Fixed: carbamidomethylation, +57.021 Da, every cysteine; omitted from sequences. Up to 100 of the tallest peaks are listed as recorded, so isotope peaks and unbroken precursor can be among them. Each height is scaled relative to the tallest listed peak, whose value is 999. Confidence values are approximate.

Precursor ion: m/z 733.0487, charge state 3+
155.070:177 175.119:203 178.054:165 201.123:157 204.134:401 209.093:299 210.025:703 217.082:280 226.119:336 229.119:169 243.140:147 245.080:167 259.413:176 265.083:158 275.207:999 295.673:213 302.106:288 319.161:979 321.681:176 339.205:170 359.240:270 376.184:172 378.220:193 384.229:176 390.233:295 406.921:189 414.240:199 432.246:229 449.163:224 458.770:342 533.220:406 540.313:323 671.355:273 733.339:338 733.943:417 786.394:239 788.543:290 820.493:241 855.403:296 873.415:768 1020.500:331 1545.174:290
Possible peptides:
- KPGGSLMDSFLDEGFILDKK (90%)
Mods: none
Elemental formula: C99H157N23O31S
Calculated monoisotopic mass: 2196.1137 Da
Precursor mass error: +4.8 ppm
Bonds covered: 6 of 19
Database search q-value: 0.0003
Residues whose order the peaks leave open: K1-L6, D8-S9, F10-E13, G14-L17
Peaks accounted for:
y2	275.207
internal FLD	376.184
y3	390.233
b6	540.313
b7	671.355
y7	820.493
b9-H2O	855.403
b9	873.415

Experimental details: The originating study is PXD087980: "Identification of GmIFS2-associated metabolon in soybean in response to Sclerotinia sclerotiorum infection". Species sampled: Glycine max. The sample: strain: Williams 82; material: stem; genotype: GmIFS2-YFP transgenic; treatment: Sclerotinia sclerotiorum infection; extract: anti-GFP co-immunoprecipitation. The protease used was trypsin. Analysis was carried out on Q Exactive.